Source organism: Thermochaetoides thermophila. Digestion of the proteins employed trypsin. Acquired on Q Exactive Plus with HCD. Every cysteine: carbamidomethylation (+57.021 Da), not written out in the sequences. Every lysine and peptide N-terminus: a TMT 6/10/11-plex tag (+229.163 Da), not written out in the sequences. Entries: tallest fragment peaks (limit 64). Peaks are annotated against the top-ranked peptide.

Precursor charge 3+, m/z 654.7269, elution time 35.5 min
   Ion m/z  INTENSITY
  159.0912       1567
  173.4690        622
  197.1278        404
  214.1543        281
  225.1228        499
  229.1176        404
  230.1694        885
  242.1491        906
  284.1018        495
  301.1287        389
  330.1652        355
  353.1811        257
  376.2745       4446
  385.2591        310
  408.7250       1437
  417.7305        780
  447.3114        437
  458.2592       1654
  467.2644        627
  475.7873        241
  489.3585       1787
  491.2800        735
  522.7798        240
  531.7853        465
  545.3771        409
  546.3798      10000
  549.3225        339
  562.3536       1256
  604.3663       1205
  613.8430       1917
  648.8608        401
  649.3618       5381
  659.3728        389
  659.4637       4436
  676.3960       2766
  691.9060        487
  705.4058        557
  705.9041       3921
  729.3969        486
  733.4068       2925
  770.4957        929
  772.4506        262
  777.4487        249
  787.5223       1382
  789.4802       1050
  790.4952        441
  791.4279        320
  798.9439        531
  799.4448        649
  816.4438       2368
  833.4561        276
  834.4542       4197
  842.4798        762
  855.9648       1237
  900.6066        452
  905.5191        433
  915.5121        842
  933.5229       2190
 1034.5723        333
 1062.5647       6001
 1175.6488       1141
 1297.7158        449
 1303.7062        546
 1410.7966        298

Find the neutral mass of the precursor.
(m/z − 1.00728) × 3 = 1961.159 Da.

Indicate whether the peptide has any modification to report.
No, nothing to report.

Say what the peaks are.
  376.2745 y1+ +K
  489.3585 y2+ +L
  546.3798 y3+ +G
  659.4637 y4+ +I
  787.5223 y5+ +Q
  900.6066 y6+ +L
  491.2800 b2+ +NF
  604.3663 b3+ +L
  733.4068 b4+ +E
  834.4542 b5+ +T
  933.5229 b6+ +V
  1062.5647 b7+ +E
  1175.6488 b8+ +L
  1303.7062 b9+ +Q
  770.4957 y5-NH3+
  816.4438 b5-H2O+
  915.5121 b6-H2O+
  1034.5723 a7+
  214.1543 int. LQ-CO
  229.1176 int. VE
  242.1491 int. LQ
  330.1652 int. ETV
  230.1694 whole tag

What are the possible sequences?
NFLETVELQIGLK 99%